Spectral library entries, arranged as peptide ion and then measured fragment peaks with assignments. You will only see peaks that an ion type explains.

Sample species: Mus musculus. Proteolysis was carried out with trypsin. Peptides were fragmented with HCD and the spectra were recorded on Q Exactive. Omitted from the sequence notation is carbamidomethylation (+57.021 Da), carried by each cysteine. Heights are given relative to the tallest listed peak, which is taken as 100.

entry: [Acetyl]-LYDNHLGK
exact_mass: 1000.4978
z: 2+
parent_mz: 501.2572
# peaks
84.081	10 (imm K-NH3)
86.097	42 (imm L/I)
110.071	14 (imm H)
128.107	100 (a1)
129.102	9 (y1-H2O)
130.086	5 (y1-NH3)
136.075	23 (imm Y)
147.113	6 (y1)
186.123	2 (y2-H2O)
204.134	10 (y2)
251.150	4 (int(HL))
252.109	5 (int(NH))
291.170	13 (a2)
301.155	4 (b2-H2O)
317.218	7 (y3)
365.193	3 (int(NHL))
367.136	19 (int(DNH))
423.708	2 (y7^2)
454.277	5 (y4)
480.220	9 (int(DNHL))
530.199	7 (int(YDNH))
568.320	6 (y5)
665.335	2 (y6-H2O)
666.320	4 (y6-NH3)
683.346	18 (y6)
685.294	2 (b5)
846.410	12 (y7)
$$$$
Reliability: strong, 85%